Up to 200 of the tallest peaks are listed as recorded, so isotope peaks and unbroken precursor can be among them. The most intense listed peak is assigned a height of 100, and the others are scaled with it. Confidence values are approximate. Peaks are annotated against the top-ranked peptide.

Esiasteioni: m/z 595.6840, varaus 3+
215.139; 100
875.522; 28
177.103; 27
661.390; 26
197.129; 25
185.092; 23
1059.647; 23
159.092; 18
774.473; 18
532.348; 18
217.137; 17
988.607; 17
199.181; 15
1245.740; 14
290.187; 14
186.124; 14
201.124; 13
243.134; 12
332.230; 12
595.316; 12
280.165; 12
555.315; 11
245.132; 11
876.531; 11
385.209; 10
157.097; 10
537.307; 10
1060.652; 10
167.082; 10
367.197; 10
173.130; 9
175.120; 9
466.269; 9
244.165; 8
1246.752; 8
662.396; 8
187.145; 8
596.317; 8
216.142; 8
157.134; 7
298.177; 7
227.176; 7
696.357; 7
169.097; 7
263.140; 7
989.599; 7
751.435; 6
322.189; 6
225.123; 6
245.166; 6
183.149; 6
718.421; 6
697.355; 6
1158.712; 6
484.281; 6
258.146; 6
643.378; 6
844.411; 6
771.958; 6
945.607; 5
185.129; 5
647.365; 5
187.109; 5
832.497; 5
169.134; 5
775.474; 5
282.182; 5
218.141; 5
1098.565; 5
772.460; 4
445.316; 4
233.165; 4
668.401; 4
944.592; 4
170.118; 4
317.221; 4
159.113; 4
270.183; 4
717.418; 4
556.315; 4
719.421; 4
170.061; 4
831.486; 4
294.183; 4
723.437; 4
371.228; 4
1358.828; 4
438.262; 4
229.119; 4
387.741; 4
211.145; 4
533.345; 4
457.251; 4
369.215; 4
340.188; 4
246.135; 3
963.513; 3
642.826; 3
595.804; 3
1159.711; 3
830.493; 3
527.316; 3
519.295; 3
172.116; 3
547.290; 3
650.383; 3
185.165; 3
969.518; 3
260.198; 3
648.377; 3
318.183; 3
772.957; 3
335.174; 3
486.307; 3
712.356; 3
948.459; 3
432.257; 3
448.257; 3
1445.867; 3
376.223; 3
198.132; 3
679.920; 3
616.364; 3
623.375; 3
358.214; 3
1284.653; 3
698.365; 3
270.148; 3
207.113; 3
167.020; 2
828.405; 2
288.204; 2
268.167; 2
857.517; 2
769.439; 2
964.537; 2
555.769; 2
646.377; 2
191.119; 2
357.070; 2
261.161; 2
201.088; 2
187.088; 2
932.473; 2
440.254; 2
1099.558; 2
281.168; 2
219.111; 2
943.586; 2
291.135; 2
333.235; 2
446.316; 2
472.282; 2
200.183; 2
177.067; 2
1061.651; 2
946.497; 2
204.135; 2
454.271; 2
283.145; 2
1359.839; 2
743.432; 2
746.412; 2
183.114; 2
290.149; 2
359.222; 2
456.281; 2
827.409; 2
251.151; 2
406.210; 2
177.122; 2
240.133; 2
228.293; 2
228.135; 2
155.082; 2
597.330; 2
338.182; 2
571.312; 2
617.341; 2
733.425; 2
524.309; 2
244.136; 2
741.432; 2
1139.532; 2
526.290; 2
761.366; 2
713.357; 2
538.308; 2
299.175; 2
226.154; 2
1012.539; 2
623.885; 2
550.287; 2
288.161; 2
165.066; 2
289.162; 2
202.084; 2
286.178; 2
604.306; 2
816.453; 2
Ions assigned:
204.135,y(1) +K(cam)
332.230,y(2) +K
445.316,y(3) +L
532.348,y(4) +S
661.390,y(5) +E
774.473,y(6) +L
387.741,y(6)²⁺
875.522,y(7) +T
438.262,y(7)²⁺
988.607,y(8) +L
1059.647,y(9) +A
1158.712,y(10) +V
1245.740,y(11) +S
623.375,y(11)²⁺
1358.828,y(12) +I
679.920,y(12)²⁺
1445.867,y(13) +S
723.437,y(13)²⁺
771.958,y(14)²⁺ +P
243.134,b(2) +EI
340.188,b(3) +P
186.124,y(1)-H2O
187.109,y(1)-NH3
643.378,y(5)-H2O
857.517,y(7)-H2O
225.123,b(2)-H2O
215.139,a(2)
240.133,SVA-H2O internal
258.146,SVA internal
268.167,ALT-H2O internal
280.165,IPS-H2O internal
286.178,ALT internal
298.177,IPS internal
371.228,ISVA internal
385.209,PSIS internal
484.281,PSISV internal
555.315,PSISVA internal
216.142,a(2) M+1
244.136,b(2) M+1
281.168,IPS-H2O internal M+1
333.235,y(2) M+1
446.316,y(3) M+1
556.315,PSISVA internal M+1
662.396,y(5) M+1
772.460,y(14)²⁺ M+1
772.957,y(14)²⁺ M+2
775.474,y(6) M+1
876.531,y(7) M+1
1060.652,y(9) M+1
1061.651,y(9) M+2
1159.711,y(10) M+1
1246.752,y(11) M+1
1359.839,y(12) M+1
Candidate peptides:
  EIPSISVALTLESLKK(cam) (more likely than not)
Measured neutral mass: 1784.030 Da

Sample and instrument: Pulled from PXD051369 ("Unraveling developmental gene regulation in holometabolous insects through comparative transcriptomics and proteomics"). Species: Bombyx mori. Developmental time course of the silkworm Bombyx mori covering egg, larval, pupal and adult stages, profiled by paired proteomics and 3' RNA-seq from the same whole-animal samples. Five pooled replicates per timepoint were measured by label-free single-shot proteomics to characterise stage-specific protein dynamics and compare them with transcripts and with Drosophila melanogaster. Recorded for this sample: material: whole animal; time: egg, freshly laid (white); stage: egg. The enzyme used for digestion was trypsin. These are HCD spectra acquired on Orbitrap Exploris 480.